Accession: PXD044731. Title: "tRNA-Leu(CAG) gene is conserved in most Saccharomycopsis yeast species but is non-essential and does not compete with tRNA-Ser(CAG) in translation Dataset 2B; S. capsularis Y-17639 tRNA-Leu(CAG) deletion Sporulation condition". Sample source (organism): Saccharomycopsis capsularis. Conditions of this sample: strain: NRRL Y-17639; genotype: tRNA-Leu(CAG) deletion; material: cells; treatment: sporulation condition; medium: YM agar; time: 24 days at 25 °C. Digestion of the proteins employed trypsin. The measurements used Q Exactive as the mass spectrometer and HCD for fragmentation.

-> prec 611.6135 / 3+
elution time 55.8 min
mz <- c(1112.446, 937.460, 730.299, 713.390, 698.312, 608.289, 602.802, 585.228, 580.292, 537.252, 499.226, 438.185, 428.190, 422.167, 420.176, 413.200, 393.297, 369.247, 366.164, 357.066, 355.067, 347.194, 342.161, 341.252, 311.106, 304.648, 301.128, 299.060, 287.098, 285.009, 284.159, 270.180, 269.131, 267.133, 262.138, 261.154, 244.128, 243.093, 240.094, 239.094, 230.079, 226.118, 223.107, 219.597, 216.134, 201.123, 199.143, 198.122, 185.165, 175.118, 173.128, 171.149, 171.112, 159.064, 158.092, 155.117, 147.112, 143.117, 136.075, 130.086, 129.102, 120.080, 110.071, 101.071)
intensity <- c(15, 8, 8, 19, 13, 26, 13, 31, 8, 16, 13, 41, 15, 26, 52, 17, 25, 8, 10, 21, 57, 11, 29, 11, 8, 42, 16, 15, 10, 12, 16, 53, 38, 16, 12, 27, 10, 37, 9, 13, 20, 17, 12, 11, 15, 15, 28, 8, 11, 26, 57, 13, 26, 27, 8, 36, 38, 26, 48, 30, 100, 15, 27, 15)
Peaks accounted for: 101.071: imm(Q) | 110.071: imm(H) | 129.102: y1-H2O+ | 130.086: y1-NH3+ | 136.075: imm(Y) | 147.112: y1+ | 219.597: b3++ | 244.128: y2-H2O+ | 262.138: y2+ | 269.131: b4++ | 287.098: int(GGGD) | 301.128: b2+ | 304.648: b5++ | 420.176: b3-H2O+ | 422.167: y3+ | 438.185: b3+ | 537.252: b4+ | 580.292: a5+ | 585.228: y4+ | 608.289: b5+ | 698.312: y5+
Proposed peptide: HYHVAIGGGDQLYC[Carbamidomethyl]DK
Confidence: firm
Lower-ranked matches: -
Modifications: carbamidomethylation on C14; Precursor mass error: -6.8 ppm; Intensity explained: 42%; Cleavages seen: 9 of 15; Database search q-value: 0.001; Measured neutral mass: 1831.819 Da; Termini: one end was not made by the enzyme; Residues the ladder does not order: H1-Y2, I6-Q11